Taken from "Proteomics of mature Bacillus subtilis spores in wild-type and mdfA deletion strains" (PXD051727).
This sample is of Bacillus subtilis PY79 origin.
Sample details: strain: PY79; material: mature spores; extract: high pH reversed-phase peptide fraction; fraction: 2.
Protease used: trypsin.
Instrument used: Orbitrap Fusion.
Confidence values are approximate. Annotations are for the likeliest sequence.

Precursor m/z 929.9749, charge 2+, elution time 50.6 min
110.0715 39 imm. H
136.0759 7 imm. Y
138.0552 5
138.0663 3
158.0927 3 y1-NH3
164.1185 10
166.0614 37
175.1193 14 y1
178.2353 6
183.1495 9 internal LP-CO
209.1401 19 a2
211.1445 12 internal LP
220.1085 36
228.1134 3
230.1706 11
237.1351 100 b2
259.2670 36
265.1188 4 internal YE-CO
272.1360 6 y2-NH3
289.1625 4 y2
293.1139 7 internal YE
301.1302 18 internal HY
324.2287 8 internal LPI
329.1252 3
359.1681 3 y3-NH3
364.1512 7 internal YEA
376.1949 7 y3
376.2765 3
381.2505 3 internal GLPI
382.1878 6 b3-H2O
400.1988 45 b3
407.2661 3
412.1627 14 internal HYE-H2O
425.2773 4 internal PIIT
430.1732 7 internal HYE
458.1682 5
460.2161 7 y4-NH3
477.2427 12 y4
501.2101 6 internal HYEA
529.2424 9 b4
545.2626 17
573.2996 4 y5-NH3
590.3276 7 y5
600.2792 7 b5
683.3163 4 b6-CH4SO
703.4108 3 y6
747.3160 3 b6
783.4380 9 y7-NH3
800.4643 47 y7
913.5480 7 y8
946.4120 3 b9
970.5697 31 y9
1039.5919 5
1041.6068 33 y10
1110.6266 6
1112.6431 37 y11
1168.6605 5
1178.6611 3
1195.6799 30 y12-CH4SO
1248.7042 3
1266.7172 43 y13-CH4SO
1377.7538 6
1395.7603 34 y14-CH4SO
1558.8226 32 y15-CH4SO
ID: VHYEAM[Oxidation]AAGLPIITSNR
Reliability: 99%
Runners-up: n/a
Modified residues: oxidation on M6; Calculated monoisotopic mass: 1857.9407 Da; Error: -2.9 ppm; Matched intensity: 78%; Backbone bonds with an ion: 15 of 16; Protein's organism: Bacillus subtilis